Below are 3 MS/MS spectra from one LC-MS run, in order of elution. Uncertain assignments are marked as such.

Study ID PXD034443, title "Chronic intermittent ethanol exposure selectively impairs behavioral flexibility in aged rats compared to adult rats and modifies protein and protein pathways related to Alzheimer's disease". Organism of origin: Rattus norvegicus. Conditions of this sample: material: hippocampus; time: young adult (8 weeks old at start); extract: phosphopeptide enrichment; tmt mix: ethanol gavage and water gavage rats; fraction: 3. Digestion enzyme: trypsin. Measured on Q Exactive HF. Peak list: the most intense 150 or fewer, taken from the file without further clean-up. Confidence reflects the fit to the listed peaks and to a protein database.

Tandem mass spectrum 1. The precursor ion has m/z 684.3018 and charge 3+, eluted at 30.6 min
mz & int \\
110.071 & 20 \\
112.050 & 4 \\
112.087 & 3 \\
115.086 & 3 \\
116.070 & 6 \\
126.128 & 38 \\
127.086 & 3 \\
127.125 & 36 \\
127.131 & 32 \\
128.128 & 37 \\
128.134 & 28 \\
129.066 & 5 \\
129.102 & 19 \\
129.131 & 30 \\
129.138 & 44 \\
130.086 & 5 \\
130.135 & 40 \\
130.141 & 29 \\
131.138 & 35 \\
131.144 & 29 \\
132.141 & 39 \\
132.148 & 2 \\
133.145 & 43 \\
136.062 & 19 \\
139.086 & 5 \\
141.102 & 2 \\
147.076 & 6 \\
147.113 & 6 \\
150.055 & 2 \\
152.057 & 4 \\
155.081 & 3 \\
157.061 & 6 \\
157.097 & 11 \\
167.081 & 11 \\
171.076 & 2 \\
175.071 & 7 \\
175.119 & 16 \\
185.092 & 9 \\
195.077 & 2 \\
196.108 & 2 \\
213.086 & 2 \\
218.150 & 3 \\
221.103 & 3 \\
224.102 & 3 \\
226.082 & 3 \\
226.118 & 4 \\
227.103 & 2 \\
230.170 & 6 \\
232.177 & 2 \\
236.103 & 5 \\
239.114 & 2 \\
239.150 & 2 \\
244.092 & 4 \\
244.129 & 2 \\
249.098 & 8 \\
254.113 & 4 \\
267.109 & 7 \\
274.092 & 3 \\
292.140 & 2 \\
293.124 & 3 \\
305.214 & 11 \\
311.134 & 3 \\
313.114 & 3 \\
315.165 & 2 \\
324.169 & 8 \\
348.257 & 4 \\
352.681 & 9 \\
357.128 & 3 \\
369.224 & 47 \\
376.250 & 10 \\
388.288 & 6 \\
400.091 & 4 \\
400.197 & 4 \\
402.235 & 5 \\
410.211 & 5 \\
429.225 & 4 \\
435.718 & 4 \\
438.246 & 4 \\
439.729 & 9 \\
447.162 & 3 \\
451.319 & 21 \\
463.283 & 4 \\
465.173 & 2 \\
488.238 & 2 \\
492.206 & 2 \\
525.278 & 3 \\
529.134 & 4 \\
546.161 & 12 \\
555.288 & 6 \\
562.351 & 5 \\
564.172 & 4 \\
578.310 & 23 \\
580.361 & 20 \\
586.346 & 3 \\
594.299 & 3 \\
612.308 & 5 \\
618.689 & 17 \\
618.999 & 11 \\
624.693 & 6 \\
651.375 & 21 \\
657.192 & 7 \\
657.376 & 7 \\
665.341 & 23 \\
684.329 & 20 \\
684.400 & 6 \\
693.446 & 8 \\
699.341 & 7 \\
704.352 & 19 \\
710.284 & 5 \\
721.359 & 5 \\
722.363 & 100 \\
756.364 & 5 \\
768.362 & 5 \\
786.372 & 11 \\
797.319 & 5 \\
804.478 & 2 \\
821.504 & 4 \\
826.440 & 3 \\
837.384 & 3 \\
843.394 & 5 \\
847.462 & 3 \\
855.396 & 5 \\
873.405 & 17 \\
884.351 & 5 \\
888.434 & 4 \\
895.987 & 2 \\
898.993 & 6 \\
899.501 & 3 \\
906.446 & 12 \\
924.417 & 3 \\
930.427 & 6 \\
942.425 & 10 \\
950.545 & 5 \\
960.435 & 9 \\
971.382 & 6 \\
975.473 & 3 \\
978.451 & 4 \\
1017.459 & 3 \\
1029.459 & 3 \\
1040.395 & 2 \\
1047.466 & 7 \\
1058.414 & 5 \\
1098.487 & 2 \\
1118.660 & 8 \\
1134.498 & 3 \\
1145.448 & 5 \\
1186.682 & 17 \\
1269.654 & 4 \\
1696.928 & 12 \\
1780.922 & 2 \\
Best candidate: [TMTpro]-ASDSGPSSSSSSSSS[Phospho]PPR
Confidence: probable
Cleavages seen: 13 of 17
From protein: Drebrin (Dbn1, Q07266)
Location: 328-345
Neutral mass: 2049.884 Da
Fragment matches: 175.119 -> y(1), 369.224 -> y(3), 710.284 -> y(6), 797.319 -> y(7), 884.351 -> y(8), 971.382 -> y(9), 1058.414 -> y(10), 1145.448 -> y(11), 376.250 -> b(1), 463.283 -> b(2), 578.310 -> b(3), 665.341 -> b(4), 722.363 -> b(5), 906.446 -> b(7), 438.246 -> y(4)-H3PO4, 525.278 -> y(5)-H3PO4, 612.308 -> y(6)-H3PO4, 699.341 -> y(7)-H3PO4, 786.372 -> y(8)-H3PO4, 873.405 -> y(9)-H3PO4, 960.435 -> y(10)-H3PO4, 1040.395 -> y(10)-H2O, 1047.466 -> y(11)-H3PO4, 1134.498 -> y(12)-H3PO4, 704.352 -> b(5)-H2O, 888.434 -> b(7)-H2O, 975.473 -> b(8)-H2O, 348.257 -> a(1), 127.086 -> int(GP-CO), 147.076 -> int(SS-CO), 155.081 -> int(GP), 157.061 -> int(SS-H2O), 157.097 -> int(PS-CO), 167.081 -> int(PS-H2O), 175.071 -> int(SS), 185.092 -> int(PS), 112.087 -> imm R-NH3, 305.214 -> cleaved tag, 126.128 -> tag reporter, 127.125 -> tag reporter, 127.131 -> tag reporter, 128.128 -> tag reporter, 128.134 -> tag reporter, 129.131 -> tag reporter, 129.138 -> tag reporter, 130.135 -> tag reporter, 130.141 -> tag reporter, 131.138 -> tag reporter, 131.144 -> tag reporter, 132.141 -> tag reporter, 132.148 -> tag reporter, 133.145 -> tag reporter

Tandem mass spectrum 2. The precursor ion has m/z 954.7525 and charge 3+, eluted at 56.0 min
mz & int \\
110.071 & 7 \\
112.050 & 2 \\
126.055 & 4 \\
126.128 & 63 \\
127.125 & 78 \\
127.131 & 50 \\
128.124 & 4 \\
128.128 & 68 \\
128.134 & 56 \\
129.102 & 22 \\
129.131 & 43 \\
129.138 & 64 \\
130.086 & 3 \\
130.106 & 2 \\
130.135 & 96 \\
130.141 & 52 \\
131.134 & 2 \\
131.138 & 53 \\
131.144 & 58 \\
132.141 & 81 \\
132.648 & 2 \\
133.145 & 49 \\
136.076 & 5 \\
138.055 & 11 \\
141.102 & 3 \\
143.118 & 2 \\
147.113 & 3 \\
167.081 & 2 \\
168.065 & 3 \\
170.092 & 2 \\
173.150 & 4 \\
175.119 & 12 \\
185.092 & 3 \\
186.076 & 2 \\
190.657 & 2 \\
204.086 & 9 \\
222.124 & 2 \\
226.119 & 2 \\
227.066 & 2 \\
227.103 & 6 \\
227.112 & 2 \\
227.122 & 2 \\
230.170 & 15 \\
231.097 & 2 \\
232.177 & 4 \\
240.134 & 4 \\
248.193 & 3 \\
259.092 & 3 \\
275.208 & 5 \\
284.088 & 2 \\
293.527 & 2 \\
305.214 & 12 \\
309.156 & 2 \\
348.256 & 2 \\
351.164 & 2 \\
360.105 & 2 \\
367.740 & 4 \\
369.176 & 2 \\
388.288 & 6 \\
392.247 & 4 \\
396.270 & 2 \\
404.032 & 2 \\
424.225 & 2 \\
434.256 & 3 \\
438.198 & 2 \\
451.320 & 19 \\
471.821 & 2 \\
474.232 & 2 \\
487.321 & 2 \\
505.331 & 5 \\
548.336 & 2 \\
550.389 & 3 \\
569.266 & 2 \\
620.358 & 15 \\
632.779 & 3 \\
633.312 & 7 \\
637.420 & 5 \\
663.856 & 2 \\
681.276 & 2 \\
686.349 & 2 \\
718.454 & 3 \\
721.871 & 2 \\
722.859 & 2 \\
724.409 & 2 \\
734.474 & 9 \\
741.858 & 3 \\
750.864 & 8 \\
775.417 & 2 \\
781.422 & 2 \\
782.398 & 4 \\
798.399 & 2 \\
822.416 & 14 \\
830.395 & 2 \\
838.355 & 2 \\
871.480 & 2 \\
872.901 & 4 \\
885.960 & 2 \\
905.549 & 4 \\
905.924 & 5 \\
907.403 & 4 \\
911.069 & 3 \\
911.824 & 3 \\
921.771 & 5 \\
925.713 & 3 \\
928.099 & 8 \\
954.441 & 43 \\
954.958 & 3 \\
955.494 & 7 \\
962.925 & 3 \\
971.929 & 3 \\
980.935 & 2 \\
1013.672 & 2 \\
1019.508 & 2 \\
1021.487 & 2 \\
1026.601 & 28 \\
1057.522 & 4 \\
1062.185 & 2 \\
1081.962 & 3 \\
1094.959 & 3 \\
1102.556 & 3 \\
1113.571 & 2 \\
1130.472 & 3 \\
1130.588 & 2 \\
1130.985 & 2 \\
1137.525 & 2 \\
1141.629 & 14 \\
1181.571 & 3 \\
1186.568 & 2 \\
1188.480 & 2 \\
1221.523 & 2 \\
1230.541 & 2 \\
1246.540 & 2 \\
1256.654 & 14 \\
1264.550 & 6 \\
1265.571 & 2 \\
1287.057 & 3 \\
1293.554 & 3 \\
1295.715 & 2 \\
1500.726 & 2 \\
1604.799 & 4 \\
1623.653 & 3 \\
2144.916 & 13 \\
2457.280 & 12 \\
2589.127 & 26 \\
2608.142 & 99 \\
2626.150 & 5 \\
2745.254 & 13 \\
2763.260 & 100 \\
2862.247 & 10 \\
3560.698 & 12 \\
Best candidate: [TMTpro]-SLDSDES[Phospho]EDEDDDYQQK[TMTpro]R
Confidence: confident
Cleavages seen: 11 of 17
From protein: 28 kDa heat- and acid-stable phosphoprotein (Pdap1, Q62785)
Location: 57-74
Neutral mass: 2861.236 Da
Fragment matches: 175.119 -> y(1), 1026.601 -> y(5), 1141.629 -> y(6), 1256.654 -> y(7), 686.349 -> y(8)++, 1500.726 -> y(9), 750.864 -> y(9)++, 872.901 -> y(11)++, 392.247 -> b(1), 505.331 -> b(2), 620.358 -> b(3), 822.416 -> b(5), 718.454 -> y(3)-NH3, 741.858 -> y(9)-H2O++, 907.403 -> y(12)-H3PO4++, 971.929 -> y(13)-H3PO4++, 2144.916 -> y(15)-H3PO4, 1130.472 -> y(16)-H3PO4++, 487.321 -> b(2)-H2O, 1264.550 -> b(9)-H3PO4, 1623.653 -> b(12)-H3PO4, 2862.247 -> p, 360.105 -> int(DED), 136.076 -> imm Y, 305.214 -> cleaved tag, 126.128 -> tag reporter, 127.125 -> tag reporter, 127.131 -> tag reporter, 128.124 -> tag reporter, 128.128 -> tag reporter, 128.134 -> tag reporter, 129.131 -> tag reporter, 129.138 -> tag reporter, 130.135 -> tag reporter, 130.141 -> tag reporter, 131.134 -> tag reporter, 131.138 -> tag reporter, 131.144 -> tag reporter, 132.141 -> tag reporter, 133.145 -> tag reporter

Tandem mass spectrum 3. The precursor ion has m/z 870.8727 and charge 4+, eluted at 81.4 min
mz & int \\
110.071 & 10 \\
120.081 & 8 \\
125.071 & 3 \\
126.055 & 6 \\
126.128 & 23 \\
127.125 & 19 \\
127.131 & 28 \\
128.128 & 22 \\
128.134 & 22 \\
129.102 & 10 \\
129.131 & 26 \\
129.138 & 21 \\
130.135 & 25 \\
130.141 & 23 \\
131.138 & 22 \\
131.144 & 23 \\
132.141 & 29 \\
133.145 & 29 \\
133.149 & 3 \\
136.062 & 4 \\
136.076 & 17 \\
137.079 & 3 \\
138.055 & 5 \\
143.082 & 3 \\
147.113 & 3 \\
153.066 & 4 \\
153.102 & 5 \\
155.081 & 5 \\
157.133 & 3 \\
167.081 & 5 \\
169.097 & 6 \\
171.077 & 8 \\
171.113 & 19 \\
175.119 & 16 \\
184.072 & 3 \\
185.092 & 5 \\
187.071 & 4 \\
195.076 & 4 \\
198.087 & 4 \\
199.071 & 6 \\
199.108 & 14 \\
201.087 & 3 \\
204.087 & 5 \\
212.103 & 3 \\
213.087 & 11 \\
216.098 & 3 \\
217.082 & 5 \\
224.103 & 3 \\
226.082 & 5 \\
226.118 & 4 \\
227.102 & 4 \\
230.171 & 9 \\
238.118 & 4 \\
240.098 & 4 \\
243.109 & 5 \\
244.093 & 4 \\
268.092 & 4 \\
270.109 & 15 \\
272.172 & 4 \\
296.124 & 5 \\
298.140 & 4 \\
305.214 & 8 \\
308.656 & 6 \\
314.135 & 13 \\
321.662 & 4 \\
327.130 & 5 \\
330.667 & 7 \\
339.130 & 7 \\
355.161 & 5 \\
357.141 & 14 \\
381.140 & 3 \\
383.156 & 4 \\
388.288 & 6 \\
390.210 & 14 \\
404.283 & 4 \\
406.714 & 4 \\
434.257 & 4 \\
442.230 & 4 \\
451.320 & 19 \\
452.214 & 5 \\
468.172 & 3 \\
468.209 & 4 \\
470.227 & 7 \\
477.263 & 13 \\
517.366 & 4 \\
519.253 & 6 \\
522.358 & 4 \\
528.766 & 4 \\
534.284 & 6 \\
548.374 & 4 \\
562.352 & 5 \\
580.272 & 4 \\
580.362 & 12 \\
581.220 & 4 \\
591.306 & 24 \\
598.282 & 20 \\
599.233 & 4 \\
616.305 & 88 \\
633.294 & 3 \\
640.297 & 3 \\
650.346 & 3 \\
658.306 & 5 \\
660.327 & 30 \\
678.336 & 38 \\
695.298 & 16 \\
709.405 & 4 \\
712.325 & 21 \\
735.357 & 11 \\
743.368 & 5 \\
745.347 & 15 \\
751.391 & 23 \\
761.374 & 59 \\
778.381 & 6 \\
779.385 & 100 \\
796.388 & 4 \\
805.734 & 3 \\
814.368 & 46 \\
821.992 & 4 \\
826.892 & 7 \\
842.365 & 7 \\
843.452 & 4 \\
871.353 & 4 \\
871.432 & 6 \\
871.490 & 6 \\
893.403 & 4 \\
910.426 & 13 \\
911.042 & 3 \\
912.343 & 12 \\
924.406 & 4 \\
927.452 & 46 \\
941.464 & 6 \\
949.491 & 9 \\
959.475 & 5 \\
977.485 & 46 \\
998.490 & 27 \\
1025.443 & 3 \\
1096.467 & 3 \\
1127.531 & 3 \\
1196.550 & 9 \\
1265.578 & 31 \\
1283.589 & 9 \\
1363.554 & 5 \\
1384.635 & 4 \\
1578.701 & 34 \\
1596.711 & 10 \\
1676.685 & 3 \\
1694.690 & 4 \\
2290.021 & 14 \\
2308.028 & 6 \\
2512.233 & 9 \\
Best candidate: [TMTpro]-GDGGSTPTPGDS[Phospho]LQNPDTSSEALS[Phospho]EPESQR
Confidence: possible
Competing matches: [TMTpro]-GDGGSTPTPGDSLQNPDTS[Phospho]SEALS[Phospho]EPESQR [unlikely]; [TMTpro]-GDGGSTPTPGDSLQNPDTSS[Phospho]EALS[Phospho]EPESQR [unlikely]; [TMTpro]-GDGGSTPTPGDSLQNPDT[Phospho]SSEALS[Phospho]EPESQR [unlikely]
Same sequence; the site is what is uncertain.
From protein: Mitoguardin 2 (Miga2, A6JTY1)
Location: 201-230
Neutral mass: 3479.462 Da
Fragment matches (first sequence): 175.119 -> y(1), 390.210 -> y(3), 519.253 -> y(4), 616.305 -> y(5), 308.656 -> y(5)++, 745.347 -> y(6), 912.343 -> y(7), 1096.467 -> y(9), 477.263 -> b(2), 534.284 -> b(3), 591.306 -> b(4), 678.336 -> b(5), 779.385 -> b(6), 977.485 -> b(8), 814.368 -> y(7)-H3PO4, 927.452 -> y(8)-H3PO4, 998.490 -> y(9)-H3PO4, 1127.531 -> y(10)-H3PO4, 1694.690 -> y(15)-H2O, 660.327 -> b(5)-H2O, 761.374 -> b(6)-H2O, 959.475 -> b(8)-H2O, 650.346 -> a(5), 751.391 -> a(6), 949.491 -> a(8), 155.081 -> int(PG), 171.113 -> int(TP-CO), 185.092 -> int(PD-CO), 198.087 -> int(SQ-H2O), 199.071 -> int(DT-H2O), 199.108 -> int(TP), 201.087 -> int(EA), 212.103 -> int(NP), 213.087 -> int(PD), 216.098 -> int(SQ), 217.082 -> int(DT), 227.102 -> int(EP), 243.109 -> int(QN), 270.109 -> int(PGD), 296.124 -> int(PDT-H2O), 314.135 -> int(PDT), 327.130 -> int(NPD), 468.209 -> int(PTPGD), 305.214 -> cleaved tag, 126.128 -> tag reporter, 127.125 -> tag reporter, 127.131 -> tag reporter, 128.128 -> tag reporter, 128.134 -> tag reporter, 129.131 -> tag reporter, 129.138 -> tag reporter, 130.135 -> tag reporter, 130.141 -> tag reporter, 131.138 -> tag reporter, 131.144 -> tag reporter, 132.141 -> tag reporter, 133.145 -> tag reporter, 133.149 -> tag reporter